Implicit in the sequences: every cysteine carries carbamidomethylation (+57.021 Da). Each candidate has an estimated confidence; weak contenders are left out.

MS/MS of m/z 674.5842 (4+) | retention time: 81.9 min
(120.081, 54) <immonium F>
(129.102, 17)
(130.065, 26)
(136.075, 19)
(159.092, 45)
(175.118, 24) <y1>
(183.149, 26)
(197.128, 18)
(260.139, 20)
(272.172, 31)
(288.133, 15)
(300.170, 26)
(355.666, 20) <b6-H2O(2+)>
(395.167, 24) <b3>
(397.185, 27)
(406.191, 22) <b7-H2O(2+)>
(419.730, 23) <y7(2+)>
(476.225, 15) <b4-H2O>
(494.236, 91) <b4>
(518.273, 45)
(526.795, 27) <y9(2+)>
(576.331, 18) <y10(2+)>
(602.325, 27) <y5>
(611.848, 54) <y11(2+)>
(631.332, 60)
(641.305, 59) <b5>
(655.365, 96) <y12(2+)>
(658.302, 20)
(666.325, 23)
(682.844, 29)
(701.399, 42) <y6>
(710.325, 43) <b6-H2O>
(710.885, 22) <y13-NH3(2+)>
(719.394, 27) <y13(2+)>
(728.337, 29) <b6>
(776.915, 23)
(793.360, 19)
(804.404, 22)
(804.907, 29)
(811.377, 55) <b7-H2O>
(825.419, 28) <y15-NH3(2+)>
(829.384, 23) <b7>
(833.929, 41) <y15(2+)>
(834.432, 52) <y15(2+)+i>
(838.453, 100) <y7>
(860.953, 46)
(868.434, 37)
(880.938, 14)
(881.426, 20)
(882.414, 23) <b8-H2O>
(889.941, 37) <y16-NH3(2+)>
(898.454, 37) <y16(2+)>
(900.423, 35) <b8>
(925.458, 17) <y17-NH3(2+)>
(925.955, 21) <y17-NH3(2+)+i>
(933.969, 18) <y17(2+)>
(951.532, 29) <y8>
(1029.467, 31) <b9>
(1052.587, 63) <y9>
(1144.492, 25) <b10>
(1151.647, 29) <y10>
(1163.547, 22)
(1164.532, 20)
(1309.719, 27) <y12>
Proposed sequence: [+42.0106]-HSQVFSTAEDNQSAVTIHVLQGER - 0.50
Neutral mass: 2694.308 Da

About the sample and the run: Proteolysis was carried out with trypsin. The experiment used Orbitrap Fusion Lumos as its mass spectrometer.